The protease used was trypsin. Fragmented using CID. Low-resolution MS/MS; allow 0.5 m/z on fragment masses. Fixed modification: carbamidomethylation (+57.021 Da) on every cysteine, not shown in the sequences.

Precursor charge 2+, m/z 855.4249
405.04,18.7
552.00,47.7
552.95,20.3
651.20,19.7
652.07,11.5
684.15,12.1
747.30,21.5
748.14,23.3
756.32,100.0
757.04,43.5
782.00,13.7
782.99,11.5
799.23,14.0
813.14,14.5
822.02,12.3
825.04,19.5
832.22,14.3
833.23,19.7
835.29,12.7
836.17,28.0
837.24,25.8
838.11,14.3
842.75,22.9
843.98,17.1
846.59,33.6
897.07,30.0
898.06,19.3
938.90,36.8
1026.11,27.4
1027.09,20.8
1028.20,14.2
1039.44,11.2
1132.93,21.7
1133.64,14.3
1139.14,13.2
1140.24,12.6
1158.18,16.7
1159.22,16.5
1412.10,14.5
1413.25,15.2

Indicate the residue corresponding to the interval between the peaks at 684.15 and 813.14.
Delta = 128.99; match: glutamate (E) (residue mass 129.04).

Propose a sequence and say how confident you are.
VVVGDTLEDMVFNSGK
Certainty: 99%
Not ruled out: nothing close

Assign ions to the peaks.
405.04 (y4) | 552.00 (y5) | 651.20 (y6) | 684.15 (b7) | 756.32 (y14²⁺) | 782.00 (y7) | 813.14 (b8) | 846.59 (prec-H2O²⁺) | 897.07 (y8) | 898.06 (y8+i) | 1026.11 (y9) | 1027.09 (y9+i) | 1139.14 (y10) | 1158.18 (b11)

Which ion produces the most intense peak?
The ion at m/z 756.32 is y14²⁺, corresponding to the last 14 residues (VGDTLEDMVFNSGK), charge 2+.